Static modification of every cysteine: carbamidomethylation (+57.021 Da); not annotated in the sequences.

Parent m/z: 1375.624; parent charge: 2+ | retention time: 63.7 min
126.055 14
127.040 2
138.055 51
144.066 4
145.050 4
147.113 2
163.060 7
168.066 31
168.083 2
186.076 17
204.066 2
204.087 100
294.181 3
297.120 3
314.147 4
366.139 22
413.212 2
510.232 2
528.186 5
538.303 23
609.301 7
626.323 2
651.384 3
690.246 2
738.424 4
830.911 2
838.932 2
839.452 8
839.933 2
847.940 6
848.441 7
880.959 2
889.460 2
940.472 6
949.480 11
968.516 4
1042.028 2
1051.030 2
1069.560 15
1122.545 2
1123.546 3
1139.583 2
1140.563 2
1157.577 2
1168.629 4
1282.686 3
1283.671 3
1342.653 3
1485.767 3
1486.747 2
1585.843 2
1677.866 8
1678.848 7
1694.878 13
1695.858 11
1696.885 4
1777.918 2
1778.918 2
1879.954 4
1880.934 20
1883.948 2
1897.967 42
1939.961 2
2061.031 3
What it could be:
1) QGQVN[Glycan:HexNAc2Hex4]VTETSLPFFK with an M+1 precursor, fairly high, 90%
PTMs: an N-glycan of composition HexNAc2Hex4 on N5; Monoisotopic mass: 2748.2376 Da; Matched intensity: 76%; Protein match: glucan 1,4-alpha-glucosidase (AO090003000321, Q2ULP9); Protein positions: 365-379; Neutral mass: 2749.233 Da (M+1 peak); Residues whose order the peaks leave open: Q1-Q3, P12-F13
Peak annotations: 147.113 -> y1; 294.181 -> y2; 538.303 -> y4; 651.384 -> y5; 738.424 -> y6; 839.452 -> y7; 968.516 -> y8; 1069.560 -> y9; 1168.629 -> y10; 1282.686 -> y11; 314.147 -> b3; 413.212 -> b4; 626.323 -> b6; 1157.577 -> b11; 297.120 -> b3-NH3; 510.232 -> b5-NH3; 609.301 -> b6-NH3; 1139.583 -> b11-H2O; 1140.563 -> b11-NH3; 138.055 -> oxonium HexNAc fragment; 144.066 -> oxonium HexNAc fragment; 168.066 -> oxonium HexNAc-2H2O; 186.076 -> oxonium HexNAc-H2O; 204.087 -> oxonium HexNAc; 366.139 -> oxonium HexHexNAc; 528.186 -> oxonium Hex2HexNAc; 847.940 -> Y0^2; 949.480 -> Y1^2; 1051.030 -> Y2^2; 1694.878 -> Y0; 1897.967 -> Y1; 848.441 -> Y0^2 isotope

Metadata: The study's record names Lathyrus oleraceus and Aspergillus oryzae RIB40. Experimental condition: material: aqueous extract of colonized pea; time: 7 days; medium: whole yellow pea (solid-state fermentation). Cleavage enzyme: trypsin. The data come from Orbitrap Exploris 480.